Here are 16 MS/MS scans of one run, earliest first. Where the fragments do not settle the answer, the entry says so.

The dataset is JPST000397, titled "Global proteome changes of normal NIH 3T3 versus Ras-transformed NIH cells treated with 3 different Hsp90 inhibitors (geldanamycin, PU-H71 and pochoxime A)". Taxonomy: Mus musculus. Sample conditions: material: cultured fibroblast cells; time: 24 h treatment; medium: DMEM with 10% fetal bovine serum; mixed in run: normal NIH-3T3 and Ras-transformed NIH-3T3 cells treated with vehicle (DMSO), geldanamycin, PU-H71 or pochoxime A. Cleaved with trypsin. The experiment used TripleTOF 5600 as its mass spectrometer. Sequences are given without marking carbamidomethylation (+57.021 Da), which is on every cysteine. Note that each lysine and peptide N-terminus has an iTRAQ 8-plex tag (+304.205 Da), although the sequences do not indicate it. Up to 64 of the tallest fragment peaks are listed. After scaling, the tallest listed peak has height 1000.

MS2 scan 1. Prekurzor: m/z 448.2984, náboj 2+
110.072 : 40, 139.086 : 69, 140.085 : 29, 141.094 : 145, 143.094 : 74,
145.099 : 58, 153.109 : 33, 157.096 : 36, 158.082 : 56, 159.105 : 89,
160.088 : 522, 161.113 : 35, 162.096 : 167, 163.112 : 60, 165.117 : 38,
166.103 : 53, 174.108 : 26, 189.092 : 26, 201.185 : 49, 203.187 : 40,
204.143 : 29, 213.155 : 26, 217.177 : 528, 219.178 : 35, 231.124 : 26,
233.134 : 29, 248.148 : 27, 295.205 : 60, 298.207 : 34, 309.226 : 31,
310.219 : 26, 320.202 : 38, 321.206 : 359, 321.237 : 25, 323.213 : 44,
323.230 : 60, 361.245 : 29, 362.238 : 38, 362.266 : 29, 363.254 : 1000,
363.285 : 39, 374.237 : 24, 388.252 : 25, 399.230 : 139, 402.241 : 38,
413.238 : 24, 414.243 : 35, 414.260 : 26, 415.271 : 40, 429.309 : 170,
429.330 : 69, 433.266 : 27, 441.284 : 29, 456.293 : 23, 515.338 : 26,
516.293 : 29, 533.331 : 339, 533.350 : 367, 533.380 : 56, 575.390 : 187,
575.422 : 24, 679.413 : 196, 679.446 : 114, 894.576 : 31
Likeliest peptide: no confident match

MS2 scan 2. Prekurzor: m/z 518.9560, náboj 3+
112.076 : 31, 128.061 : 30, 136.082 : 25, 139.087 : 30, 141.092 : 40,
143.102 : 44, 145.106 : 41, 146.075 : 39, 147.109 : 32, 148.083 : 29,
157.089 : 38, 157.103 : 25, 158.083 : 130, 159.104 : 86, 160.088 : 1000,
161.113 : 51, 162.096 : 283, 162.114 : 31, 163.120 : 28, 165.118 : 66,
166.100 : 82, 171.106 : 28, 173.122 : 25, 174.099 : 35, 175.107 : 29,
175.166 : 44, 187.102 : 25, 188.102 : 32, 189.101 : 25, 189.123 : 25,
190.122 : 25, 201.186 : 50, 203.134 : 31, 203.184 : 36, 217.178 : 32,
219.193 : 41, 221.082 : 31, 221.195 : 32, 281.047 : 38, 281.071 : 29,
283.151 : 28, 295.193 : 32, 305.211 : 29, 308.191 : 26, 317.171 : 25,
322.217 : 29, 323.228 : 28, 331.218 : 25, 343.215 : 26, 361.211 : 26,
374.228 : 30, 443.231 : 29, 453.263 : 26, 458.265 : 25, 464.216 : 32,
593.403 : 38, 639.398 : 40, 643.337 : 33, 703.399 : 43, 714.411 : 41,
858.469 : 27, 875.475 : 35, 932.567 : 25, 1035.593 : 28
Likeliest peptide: not identified

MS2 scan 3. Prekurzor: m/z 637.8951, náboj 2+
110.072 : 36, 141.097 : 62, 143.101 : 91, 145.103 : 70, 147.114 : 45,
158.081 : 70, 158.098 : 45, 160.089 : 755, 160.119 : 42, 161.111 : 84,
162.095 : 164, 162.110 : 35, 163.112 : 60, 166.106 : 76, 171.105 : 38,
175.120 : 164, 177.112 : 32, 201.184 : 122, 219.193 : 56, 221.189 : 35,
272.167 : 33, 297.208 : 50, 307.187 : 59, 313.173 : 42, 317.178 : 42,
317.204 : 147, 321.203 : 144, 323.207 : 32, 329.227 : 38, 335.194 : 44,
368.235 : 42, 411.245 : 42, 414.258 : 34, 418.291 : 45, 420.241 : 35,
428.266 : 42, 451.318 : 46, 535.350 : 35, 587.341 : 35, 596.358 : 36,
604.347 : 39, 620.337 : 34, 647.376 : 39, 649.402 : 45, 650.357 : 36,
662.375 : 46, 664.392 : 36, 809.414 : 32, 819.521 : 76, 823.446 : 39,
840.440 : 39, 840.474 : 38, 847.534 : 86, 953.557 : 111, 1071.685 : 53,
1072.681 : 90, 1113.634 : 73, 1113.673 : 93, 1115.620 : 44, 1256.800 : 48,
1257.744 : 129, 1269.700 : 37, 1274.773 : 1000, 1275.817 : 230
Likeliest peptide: not identified

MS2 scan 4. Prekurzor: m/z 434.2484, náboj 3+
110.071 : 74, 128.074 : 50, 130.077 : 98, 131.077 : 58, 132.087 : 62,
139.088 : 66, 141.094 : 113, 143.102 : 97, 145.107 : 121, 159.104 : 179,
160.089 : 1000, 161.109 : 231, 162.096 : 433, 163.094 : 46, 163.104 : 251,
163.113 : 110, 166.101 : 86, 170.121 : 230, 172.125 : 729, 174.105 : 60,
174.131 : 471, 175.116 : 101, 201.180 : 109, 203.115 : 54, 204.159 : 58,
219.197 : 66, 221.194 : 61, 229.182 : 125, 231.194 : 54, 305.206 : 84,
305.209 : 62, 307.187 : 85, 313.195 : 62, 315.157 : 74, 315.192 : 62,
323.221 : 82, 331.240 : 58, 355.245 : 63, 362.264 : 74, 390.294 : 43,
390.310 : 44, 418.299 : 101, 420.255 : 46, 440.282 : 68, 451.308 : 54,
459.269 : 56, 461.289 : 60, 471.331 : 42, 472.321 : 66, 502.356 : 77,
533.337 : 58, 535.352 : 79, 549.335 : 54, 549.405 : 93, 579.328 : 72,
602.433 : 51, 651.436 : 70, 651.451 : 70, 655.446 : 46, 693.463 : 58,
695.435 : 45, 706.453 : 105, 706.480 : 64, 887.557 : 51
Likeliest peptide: unassigned

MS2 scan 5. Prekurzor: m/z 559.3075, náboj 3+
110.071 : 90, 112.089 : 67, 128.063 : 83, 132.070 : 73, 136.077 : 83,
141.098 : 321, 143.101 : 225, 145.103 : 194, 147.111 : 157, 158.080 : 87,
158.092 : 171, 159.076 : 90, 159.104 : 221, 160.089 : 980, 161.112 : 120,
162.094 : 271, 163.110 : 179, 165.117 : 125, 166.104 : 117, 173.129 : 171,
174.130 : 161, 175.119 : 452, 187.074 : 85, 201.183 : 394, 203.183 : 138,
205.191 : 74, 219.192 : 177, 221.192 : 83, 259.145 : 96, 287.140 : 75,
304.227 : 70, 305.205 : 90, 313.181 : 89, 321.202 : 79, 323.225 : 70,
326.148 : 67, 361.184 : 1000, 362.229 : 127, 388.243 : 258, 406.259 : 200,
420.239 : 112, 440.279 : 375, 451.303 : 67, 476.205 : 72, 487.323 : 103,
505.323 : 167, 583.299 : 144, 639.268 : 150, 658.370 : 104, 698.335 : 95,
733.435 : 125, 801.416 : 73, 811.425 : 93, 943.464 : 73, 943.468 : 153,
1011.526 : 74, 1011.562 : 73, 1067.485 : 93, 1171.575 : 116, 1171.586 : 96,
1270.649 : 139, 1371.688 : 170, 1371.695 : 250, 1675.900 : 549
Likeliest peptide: no peptide assigned

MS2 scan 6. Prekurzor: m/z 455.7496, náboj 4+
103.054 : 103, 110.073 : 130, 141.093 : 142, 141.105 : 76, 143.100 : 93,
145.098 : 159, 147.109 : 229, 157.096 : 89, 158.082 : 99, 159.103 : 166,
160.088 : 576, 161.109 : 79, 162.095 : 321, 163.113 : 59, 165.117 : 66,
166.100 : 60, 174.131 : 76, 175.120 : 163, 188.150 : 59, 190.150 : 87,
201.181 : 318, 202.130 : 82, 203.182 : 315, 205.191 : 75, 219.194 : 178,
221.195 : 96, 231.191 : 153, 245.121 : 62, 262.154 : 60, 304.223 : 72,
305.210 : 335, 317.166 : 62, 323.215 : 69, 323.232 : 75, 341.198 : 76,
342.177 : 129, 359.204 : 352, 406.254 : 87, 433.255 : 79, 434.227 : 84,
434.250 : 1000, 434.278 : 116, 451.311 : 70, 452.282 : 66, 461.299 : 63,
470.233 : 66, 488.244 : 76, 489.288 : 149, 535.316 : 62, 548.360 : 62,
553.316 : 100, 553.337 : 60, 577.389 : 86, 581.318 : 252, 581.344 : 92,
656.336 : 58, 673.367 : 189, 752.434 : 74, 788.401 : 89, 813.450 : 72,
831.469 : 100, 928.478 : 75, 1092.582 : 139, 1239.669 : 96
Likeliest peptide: EPQGPGLLHLDPSR
Confidence: 60%
Not ruled out: something else [40%]
Annotation: imm. H = 110.073, y1 = 175.120, y2-17 = 245.121, y2 = 262.154, y3-18 = 341.198, y3-17 = 342.177, y3 = 359.204, a1 = 406.254, b1 = 434.250, y11^2 = 581.318, b5 = 813.450

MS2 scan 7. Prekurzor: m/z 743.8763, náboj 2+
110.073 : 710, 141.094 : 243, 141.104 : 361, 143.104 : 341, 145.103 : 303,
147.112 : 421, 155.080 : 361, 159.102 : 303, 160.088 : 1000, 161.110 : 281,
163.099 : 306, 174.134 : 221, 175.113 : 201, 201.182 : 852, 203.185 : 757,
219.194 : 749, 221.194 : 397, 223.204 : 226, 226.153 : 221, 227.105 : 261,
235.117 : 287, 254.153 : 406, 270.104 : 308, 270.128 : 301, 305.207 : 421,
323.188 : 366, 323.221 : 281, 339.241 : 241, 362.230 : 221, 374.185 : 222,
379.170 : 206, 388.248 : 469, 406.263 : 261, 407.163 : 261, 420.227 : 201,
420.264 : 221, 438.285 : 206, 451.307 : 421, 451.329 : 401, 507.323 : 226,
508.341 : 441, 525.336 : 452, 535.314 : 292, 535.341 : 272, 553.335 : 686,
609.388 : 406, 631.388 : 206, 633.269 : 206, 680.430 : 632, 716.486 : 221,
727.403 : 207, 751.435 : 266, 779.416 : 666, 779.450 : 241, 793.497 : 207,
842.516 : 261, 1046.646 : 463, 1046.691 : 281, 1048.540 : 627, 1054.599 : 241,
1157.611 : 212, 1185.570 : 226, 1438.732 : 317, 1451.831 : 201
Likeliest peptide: unassigned

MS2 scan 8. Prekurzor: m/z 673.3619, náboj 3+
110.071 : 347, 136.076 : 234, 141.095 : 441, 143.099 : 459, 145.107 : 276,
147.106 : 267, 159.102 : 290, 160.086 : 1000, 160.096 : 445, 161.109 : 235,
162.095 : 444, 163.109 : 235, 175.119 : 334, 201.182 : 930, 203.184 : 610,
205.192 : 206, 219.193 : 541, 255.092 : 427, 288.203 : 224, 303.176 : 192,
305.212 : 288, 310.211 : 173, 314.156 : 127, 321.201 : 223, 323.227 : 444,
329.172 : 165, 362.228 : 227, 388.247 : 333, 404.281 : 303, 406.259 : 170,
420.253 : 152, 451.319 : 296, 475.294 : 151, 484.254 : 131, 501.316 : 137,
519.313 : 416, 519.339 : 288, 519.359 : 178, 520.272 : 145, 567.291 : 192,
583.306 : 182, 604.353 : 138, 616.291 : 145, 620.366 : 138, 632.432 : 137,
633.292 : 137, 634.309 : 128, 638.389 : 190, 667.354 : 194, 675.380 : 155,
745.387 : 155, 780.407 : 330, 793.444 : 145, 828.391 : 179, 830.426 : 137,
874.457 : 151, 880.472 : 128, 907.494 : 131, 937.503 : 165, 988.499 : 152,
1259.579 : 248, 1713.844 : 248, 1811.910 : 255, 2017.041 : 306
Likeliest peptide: none found

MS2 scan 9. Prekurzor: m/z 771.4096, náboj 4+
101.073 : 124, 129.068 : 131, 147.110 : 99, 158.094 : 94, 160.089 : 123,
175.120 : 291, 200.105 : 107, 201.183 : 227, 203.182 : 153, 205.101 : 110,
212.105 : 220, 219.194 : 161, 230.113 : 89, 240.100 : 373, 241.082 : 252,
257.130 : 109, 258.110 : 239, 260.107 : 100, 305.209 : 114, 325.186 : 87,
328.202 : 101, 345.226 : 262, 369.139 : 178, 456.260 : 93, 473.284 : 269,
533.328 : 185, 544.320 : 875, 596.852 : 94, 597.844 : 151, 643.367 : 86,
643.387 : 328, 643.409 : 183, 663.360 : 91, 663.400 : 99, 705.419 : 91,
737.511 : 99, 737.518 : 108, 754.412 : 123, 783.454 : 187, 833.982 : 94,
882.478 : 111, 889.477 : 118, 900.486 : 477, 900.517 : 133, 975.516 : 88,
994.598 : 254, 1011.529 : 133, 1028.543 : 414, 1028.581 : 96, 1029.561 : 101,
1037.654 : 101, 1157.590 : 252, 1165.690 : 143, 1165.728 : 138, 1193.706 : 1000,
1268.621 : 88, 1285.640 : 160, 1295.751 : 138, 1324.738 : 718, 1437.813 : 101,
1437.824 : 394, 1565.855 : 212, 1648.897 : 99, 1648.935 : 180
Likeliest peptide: unknown

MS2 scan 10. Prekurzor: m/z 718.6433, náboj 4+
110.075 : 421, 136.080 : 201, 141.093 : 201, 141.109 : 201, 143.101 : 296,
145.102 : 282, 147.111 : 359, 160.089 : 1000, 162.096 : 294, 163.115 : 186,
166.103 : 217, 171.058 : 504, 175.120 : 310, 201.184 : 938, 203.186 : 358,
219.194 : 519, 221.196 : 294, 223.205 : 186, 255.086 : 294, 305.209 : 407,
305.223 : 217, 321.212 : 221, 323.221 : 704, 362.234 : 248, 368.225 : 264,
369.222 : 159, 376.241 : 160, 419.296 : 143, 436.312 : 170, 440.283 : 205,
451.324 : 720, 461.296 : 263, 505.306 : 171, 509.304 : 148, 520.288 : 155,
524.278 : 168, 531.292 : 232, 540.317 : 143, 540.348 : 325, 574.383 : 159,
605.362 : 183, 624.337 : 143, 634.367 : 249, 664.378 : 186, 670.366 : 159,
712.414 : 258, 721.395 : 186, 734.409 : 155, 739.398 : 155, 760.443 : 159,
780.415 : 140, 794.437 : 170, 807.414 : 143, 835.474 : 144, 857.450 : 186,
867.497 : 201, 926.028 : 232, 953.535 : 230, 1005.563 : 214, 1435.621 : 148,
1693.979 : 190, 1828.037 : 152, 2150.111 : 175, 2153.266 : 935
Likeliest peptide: no reliable match

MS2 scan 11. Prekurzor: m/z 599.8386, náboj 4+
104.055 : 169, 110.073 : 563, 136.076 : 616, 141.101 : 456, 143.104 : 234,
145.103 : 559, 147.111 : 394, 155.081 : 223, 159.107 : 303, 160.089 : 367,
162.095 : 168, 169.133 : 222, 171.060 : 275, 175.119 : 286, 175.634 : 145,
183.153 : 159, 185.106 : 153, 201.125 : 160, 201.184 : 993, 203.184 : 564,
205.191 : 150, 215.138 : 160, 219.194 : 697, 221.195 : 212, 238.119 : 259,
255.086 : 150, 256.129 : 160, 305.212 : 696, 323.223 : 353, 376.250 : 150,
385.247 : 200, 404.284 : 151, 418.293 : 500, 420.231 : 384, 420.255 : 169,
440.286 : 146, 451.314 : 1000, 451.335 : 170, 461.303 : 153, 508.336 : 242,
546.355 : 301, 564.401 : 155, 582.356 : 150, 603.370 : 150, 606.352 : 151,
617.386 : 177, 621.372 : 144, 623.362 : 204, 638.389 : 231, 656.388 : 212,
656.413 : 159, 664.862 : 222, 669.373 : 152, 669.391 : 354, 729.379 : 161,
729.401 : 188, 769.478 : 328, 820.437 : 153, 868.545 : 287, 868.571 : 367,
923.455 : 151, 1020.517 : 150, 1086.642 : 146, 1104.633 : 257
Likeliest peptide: ITHLVPGTFSQLESMK
Confidence: 80%
Not ruled out: something else [20%]
Annotation: imm. M = 104.055, imm. H = 110.073, internal-PGT-18 = 238.119, internal-PGT = 256.129, cleaved tag = 305.212, b4^2 = 385.247, b1 = 418.293, y1 = 451.314, y2 = 582.356, b3-18 = 638.389, b3 = 656.413, y3 = 669.391, b4 = 769.478, b5 = 868.545

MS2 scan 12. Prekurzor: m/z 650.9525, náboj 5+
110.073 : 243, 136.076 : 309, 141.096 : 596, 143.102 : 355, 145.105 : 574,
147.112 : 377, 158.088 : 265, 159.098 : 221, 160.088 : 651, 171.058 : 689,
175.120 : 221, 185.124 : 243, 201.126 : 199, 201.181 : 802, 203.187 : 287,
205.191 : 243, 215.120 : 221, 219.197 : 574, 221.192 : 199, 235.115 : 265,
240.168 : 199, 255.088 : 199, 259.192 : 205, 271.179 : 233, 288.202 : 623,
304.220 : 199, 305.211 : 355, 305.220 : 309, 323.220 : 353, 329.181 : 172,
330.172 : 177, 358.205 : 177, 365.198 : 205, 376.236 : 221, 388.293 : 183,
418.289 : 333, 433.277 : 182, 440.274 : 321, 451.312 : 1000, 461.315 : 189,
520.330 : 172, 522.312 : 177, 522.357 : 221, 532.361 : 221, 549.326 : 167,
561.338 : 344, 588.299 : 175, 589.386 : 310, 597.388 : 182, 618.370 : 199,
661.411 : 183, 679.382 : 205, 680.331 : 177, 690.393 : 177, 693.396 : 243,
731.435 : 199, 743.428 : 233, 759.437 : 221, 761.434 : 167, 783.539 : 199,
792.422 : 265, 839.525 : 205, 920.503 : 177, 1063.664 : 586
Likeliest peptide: unassigned

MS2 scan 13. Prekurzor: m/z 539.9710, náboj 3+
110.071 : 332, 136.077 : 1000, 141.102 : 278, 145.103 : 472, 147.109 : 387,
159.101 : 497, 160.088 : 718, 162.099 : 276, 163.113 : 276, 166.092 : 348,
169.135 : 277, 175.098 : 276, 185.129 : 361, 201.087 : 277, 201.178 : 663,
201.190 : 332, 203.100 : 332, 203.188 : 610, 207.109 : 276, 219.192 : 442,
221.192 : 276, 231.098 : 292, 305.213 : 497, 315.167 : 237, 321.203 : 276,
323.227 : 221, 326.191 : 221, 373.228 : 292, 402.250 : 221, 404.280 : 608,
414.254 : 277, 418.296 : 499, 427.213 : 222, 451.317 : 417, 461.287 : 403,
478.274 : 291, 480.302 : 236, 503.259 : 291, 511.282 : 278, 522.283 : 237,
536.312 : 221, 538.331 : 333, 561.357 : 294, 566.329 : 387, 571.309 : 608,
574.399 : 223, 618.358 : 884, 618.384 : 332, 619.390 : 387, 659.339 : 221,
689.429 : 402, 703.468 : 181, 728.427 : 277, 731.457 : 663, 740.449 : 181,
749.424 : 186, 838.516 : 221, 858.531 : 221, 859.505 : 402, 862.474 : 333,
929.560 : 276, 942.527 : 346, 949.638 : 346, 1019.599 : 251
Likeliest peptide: unidentified

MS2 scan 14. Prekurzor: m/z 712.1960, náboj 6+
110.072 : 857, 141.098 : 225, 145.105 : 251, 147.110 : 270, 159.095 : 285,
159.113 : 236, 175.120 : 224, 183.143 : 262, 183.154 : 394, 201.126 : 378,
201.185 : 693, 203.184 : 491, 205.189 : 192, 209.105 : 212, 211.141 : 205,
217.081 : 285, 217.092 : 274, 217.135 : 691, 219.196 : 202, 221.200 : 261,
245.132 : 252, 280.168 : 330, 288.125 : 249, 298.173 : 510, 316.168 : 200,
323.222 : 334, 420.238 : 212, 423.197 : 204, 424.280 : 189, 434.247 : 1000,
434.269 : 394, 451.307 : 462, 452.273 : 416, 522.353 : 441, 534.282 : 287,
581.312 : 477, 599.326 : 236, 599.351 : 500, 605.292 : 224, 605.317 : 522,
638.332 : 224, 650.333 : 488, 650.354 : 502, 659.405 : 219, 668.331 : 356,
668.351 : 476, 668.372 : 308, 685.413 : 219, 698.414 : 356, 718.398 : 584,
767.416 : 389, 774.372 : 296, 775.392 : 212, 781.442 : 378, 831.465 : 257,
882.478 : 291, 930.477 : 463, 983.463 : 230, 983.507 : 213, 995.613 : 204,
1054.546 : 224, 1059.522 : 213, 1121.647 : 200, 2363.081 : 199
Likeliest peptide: not identified

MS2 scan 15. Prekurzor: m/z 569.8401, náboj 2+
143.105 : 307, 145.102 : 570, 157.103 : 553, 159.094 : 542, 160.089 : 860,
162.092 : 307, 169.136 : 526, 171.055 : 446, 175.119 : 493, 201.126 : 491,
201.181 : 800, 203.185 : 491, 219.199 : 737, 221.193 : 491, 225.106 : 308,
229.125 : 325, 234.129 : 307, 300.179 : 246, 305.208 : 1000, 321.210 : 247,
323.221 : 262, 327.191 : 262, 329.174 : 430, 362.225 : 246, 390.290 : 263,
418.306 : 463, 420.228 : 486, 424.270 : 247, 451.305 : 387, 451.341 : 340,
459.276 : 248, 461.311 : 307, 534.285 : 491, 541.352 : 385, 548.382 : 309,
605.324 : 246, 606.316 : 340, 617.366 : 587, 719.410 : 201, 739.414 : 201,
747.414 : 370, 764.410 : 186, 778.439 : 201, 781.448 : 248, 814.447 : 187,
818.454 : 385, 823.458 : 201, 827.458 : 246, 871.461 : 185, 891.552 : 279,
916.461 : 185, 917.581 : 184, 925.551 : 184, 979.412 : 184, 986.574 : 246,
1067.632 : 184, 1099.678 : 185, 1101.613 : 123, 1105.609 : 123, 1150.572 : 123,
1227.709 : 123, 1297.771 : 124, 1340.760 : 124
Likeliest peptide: unknown

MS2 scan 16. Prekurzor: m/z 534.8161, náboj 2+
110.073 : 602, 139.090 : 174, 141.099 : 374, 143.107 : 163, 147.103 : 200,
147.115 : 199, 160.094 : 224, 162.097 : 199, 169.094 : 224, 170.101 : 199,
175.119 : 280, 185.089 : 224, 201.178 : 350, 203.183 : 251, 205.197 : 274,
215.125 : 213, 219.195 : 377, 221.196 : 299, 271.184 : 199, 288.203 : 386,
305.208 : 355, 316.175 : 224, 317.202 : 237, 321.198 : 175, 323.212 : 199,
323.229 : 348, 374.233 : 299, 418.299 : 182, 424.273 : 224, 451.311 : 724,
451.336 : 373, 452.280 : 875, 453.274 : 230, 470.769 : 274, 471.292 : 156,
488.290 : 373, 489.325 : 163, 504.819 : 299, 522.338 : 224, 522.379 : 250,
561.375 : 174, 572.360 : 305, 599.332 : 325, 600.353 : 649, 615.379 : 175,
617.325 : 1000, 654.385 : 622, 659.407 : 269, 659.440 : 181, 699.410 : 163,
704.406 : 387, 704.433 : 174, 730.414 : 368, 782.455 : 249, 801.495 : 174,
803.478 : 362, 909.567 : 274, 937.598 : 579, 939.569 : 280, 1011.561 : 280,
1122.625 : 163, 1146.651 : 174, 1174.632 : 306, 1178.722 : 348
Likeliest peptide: no peptide assigned